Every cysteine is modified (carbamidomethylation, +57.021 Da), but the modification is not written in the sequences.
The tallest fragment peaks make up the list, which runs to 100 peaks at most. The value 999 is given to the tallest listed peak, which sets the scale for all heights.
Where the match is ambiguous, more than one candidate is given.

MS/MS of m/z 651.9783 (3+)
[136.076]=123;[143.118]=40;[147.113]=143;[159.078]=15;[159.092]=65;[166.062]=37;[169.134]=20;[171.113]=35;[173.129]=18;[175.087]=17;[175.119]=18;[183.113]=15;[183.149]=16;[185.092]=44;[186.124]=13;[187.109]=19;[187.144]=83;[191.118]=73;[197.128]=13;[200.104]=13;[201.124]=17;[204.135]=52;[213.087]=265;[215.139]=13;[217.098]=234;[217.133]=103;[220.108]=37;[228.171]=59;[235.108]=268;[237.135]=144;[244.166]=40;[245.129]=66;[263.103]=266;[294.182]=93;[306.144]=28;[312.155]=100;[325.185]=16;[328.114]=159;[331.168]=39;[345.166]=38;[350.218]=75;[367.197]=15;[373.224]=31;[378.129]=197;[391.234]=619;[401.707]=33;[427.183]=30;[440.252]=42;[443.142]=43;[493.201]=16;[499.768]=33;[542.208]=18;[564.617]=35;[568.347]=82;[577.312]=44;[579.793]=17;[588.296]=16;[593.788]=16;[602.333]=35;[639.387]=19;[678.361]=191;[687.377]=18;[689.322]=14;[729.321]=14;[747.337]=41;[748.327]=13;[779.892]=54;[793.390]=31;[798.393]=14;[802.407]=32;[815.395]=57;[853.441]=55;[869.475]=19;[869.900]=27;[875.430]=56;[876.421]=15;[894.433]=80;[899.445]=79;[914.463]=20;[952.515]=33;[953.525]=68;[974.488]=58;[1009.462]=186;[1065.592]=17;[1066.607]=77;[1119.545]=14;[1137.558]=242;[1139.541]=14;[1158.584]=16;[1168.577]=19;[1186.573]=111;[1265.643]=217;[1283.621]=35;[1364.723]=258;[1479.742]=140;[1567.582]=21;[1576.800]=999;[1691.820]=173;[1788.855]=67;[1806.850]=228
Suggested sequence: FDDPDVKKDTDTWPFK
Match probability: 99%
Modified residues: none
Chemical formula: C90H128N20O29
Monoisotopic mass: 1952.9156 Da
Mass error: -1.3 ppm
Precursor neutral mass: 1952.913 Da
Ion assignments: y1 147.113, W immonium 159.092, internal-DP-CO 185.092, internal-DP 213.087, internal-PF-CO 217.133, internal-VK 228.171, a2 235.108, internal-PF 245.129, b2 263.103, y2 294.182, internal-PDV 312.155, internal-DDP 328.114, y5-NH3^2 331.168, y3-H2O 373.224, b3 378.129, y3 391.234, internal-DPDV 427.183, internal-PDVK 440.252, internal-DDPD 443.142, y14^3 564.617, internal-PDVKK 568.347, y4 577.312, y5 678.361, y13-H2O^2 779.892, y6 793.390, y7-H2O 876.421, y7 894.433, y8 1009.462, y9-H2O 1119.545, y9 1137.558, y10 1265.643, y11 1364.723, y12 1479.742, y13 1576.800, y14 1691.820, y15-H2O 1788.855, y15 1806.850

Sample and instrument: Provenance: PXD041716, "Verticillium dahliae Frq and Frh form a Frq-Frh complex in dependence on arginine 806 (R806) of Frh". The analysed material came from Verticillium dahliae JR2. The sample: strain: JR2; material: mycelium; medium: simulated xylem medium; time: 2 days; extract: GFP pull-down eluate. The protein sample was treated with trypsin for digestion. Which instrument? Q Exactive HF. Peaks come from MaxQuant's processed lists, in which most multiply charged fragments are given as 1+.